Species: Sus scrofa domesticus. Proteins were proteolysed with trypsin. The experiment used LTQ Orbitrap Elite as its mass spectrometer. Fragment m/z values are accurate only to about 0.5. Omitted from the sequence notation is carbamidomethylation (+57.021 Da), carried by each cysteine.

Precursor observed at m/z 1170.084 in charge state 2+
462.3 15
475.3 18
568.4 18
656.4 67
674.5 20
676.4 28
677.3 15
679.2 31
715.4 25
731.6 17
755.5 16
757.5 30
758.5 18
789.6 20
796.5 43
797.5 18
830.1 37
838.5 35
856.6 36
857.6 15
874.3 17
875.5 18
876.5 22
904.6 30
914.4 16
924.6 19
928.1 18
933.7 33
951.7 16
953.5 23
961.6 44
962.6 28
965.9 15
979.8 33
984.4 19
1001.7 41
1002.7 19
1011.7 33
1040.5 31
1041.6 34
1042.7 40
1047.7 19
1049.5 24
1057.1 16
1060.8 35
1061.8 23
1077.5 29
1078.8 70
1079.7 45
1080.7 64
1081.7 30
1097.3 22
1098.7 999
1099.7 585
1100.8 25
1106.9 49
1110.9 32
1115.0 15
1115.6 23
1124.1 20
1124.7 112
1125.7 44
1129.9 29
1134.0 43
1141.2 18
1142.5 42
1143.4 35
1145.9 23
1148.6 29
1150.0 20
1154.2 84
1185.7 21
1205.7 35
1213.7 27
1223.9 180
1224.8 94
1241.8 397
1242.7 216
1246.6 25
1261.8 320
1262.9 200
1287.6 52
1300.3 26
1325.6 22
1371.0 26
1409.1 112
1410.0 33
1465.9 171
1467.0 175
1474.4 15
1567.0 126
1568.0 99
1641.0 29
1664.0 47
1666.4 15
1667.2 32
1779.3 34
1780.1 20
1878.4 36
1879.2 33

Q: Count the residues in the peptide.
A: Residue count: 20.

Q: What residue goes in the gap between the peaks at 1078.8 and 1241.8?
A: The gap equals 163.0 and corresponds to tyrosine (Y), which has a residue mass of 163.1.

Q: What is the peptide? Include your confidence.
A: VSITCLVTGFYPPDIDVEWK
Confidence: 0.99
Runners-up: none in contention

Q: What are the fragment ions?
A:
y9+ 1098.7
y9+ isotope 1099.7
b11+ 1241.8
y10+ 1261.8
b11+ isotope 1242.7
y10+ isotope 1262.9
b11-H2O+ 1223.9
y12+ isotope 1467.0
y12+ 1465.9
y13+ 1567.0
y13+ isotope 1568.0
b11-H2O+ isotope 1224.8
b10+ 1078.8
y9-H2O+ 1080.7
b15+ 1664.0
b10+ isotope 1079.7
y8+ 1001.7
b8-H2O+ 856.6
b10-H2O+ 1060.8
y7+ 904.6
y5+ 676.4
b10-H2O+ isotope 1061.8
b6+ 674.5
y6+ 789.6
y8+ isotope 1002.7
b8-H2O+ isotope 857.6
y5+ isotope 677.3

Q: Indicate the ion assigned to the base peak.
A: m/z 1098.7 is assigned as y9+, that is, the last 9 residues (PPDIDVEWK), charge 1+.

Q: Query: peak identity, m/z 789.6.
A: The peak at m/z 789.6 is assigned to y6+, which represents the last 6 residues (IDVEWK), charge 1+.

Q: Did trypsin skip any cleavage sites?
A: Count: 0.

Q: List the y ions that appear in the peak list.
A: y5, y6, y7, y8, y9, y10, y12 and y13.